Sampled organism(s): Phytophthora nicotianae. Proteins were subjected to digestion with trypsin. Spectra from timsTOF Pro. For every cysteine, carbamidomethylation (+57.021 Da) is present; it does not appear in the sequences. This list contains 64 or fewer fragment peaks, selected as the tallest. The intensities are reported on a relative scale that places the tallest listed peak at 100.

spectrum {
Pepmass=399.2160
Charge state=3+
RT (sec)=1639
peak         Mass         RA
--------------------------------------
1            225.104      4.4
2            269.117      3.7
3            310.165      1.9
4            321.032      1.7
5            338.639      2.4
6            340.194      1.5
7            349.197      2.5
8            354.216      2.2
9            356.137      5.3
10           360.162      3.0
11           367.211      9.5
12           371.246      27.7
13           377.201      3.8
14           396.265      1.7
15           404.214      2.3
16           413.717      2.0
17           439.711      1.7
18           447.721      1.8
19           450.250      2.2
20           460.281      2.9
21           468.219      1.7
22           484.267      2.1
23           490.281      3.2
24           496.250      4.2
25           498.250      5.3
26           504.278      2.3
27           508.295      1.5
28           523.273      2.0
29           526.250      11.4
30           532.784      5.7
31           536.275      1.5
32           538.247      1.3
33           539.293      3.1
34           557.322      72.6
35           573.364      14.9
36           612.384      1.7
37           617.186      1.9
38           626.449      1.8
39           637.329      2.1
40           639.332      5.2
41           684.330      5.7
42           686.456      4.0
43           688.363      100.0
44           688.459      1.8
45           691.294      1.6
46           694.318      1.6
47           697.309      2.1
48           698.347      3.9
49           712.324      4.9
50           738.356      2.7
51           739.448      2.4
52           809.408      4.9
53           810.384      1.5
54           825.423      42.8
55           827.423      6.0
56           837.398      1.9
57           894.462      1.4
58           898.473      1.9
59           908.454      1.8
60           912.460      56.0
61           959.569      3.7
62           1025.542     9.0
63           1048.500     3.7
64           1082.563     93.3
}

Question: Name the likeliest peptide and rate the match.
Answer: LGLSHMWPVR
How sure: 90%

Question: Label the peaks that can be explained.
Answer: 371.246 -> y3; 557.322 -> y4; 688.363 -> y5; 912.460 -> y7; 1025.542 -> y8; 1082.563 -> y9; 508.295 -> b5; 639.332 -> b6; 825.423 -> b7; 354.216 -> y3-NH3; 447.721 -> y7-H2O²⁺; 504.278 -> y8-H2O²⁺; 532.784 -> y9-H2O²⁺; 490.281 -> b5-H2O

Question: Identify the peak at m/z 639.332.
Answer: For m/z 639.332, the assignment is b6: the first 6 residues (LGLSHM), charge 1+.

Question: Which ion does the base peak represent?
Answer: m/z 688.363 represents y5, namely the last 5 residues (MWPVR), charge 1+.

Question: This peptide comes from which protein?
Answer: H(+)-transporting two-sector ATPase (AM587_10013361, W2I7V0), residues 206 to 215.